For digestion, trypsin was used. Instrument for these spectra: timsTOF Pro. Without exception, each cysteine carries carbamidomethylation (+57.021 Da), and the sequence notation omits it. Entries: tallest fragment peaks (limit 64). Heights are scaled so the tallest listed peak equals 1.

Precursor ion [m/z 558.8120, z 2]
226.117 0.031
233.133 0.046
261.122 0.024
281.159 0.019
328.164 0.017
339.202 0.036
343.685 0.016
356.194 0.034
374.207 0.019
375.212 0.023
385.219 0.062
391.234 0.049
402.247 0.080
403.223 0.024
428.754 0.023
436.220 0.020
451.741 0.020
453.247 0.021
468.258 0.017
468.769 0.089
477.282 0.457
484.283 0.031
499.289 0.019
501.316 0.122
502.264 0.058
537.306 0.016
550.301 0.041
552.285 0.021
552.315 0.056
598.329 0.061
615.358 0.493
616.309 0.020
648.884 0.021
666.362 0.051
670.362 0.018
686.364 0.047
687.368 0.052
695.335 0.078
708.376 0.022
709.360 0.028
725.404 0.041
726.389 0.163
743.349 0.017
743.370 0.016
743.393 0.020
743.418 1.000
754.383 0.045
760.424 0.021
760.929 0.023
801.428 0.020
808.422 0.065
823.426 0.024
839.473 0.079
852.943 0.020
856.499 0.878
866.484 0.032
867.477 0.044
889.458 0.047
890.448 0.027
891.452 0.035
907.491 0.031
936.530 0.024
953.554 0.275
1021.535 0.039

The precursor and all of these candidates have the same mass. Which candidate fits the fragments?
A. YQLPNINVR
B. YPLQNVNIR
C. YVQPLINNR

B - YPLQNVNIR. Counting the matched b and y ions gives 6 for A, 12 for B and 2 for C.

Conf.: 99%
Marked peaks: 261.122 -> b2, 328.164 -> internal-NVN, 339.202 -> internal-PLQ, 356.194 -> b3-H2O, 374.207 -> b3, 385.219 -> y3-NH3, 402.247 -> y3, 428.754 -> y7²⁺, 453.247 -> internal-PLQN, 468.769 -> y8-NH3²⁺, 477.282 -> y8²⁺, 484.283 -> y4-NH3, 501.316 -> y4, 502.264 -> b4, 550.301 -> parent-NH3²⁺, 552.315 -> internal-PLQNV, 598.329 -> y5-NH3, 615.358 -> y5, 616.309 -> b5, 666.362 -> internal-PLQNVN, 726.389 -> y6-NH3, 743.418 -> y6, 839.473 -> y7-NH3, 856.499 -> y7, 936.530 -> y8-NH3, 953.554 -> y8